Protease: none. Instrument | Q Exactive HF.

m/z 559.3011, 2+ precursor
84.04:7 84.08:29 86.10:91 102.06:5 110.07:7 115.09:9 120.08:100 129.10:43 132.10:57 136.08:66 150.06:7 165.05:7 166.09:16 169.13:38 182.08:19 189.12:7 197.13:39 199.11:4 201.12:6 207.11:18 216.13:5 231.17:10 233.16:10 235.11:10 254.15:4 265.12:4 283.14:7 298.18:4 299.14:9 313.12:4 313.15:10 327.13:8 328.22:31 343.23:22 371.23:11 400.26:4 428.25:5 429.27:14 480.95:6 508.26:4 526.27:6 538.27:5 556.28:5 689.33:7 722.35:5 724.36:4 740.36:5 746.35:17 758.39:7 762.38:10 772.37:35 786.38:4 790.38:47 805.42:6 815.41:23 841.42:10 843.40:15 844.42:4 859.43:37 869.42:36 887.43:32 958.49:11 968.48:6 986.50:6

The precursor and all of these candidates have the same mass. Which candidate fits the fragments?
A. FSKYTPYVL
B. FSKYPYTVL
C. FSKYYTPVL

C = FSKYYTPVL. Matched b and y ions: 7 for A, 7 for B and 10 for C.

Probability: 0.99
Peak assignments: 132.10 is y1 +L, 231.17 is y2 +V, 328.22 is y3 +P, 429.27 is y4 +T, 235.11 is b2 +FS, 526.27 is b4 +KY, 689.33 is b5 +Y, 790.38 is b6 +T, 887.43 is b7 +P, 986.50 is b8 +V, 508.26 is b4-H2O, 772.37 is b6-H2O, 869.42 is b7-H2O, 968.48 is b8-H2O, 207.11 is a2, 762.38 is a6, 859.43 is a7, 169.13 is int. PV-CO, 197.13 is int. PV, 199.11 is int. TP, 216.13 is int. SK, 265.12 is int. YT, 298.18 is int. TPV, 299.14 is int. YY-CO, 327.13 is int. YY, 556.28 is int. KYYT, 84.08 is immonium K-NH3, 86.10 is immonium L/I, 120.08 is immonium F, 136.08 is immonium Y